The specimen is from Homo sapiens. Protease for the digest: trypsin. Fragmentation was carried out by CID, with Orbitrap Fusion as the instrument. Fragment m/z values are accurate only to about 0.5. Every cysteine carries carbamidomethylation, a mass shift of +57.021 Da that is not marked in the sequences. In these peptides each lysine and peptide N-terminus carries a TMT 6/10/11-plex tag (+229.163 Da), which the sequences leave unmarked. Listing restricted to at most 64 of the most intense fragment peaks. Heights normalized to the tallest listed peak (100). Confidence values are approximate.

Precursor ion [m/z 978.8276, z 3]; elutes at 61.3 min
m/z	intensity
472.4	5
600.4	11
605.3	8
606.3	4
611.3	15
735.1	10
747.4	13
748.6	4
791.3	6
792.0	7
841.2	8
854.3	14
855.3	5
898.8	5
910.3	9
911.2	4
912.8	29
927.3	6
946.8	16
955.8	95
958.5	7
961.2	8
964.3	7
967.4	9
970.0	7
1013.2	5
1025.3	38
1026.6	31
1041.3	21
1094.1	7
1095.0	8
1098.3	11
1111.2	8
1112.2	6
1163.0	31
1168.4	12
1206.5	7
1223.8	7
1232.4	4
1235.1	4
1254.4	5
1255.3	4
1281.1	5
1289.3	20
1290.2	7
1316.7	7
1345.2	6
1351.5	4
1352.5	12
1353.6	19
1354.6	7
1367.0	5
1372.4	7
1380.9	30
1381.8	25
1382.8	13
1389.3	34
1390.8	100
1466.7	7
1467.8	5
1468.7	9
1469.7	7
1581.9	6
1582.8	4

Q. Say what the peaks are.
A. y5 (611.3), y7 +NE (854.3), y10 +KQE (1468.7), y10^2+ (735.1), y11 +I (1581.9), y11^2+ (791.3), y12^2+ +V (841.2), y14^2+ +TQ (955.8), y15^2+ +D (1013.2), y16^2+ +Y (1095.0), y17^2+ +F (1168.4), y18^2+ +Q (1232.4), y19^2+ +N (1289.3), b2 +QN (472.4), b3 +Q (600.4), b4 +F (747.4), b5 +Y (910.3), b6 +D (1025.3), b8 +TQ (1254.4), b9 +V (1353.6), b10 +I (1466.7), b11^2+ +K (912.8), b13^2+ +QE (1041.3), b14^2+ +N (1098.3), b15^2+ +E (1163.0), b19^2+ (1380.9), b12-H2O^2+ (967.4), y14-H2O^2+ or y14-NH3^2+ (946.8), b4 isotope (748.6), y7 isotope (855.3), b5 isotope (911.2), b8 isotope (1255.3), b9 isotope (1354.6), b10 isotope (1467.8), y10 isotope (1469.7), y11 isotope (1582.8)

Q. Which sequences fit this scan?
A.
1. QNQFYDTQVIKQENESGYER [firm]